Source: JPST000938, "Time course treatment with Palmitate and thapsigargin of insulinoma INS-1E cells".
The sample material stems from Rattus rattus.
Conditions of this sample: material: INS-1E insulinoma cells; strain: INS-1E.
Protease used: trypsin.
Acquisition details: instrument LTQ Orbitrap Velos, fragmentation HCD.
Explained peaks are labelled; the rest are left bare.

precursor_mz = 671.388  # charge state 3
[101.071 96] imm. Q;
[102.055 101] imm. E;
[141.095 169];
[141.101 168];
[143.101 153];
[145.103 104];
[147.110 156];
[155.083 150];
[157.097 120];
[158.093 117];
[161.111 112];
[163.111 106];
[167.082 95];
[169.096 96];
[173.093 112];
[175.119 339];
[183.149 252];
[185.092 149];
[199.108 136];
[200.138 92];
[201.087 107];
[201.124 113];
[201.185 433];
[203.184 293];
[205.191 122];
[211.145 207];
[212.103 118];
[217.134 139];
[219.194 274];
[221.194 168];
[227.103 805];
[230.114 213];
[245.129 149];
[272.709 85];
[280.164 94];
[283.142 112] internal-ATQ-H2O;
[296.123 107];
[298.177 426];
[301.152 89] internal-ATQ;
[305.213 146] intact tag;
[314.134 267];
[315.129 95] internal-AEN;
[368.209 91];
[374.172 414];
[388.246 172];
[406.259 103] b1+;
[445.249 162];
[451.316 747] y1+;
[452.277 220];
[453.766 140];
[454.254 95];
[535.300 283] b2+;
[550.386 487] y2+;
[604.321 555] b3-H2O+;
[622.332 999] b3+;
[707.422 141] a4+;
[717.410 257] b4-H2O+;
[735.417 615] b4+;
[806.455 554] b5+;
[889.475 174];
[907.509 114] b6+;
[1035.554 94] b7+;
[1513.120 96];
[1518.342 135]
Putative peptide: [iTRAQ8plex]-TESIATQAENLVK[iTRAQ8plex], 99%
Elemental formula: C73[13C]14H150N22[15N]2O29
Intensity explained: 40%
Backbone bonds with an ion: 9 of 12
Residues whose order the peaks leave open: A8-L11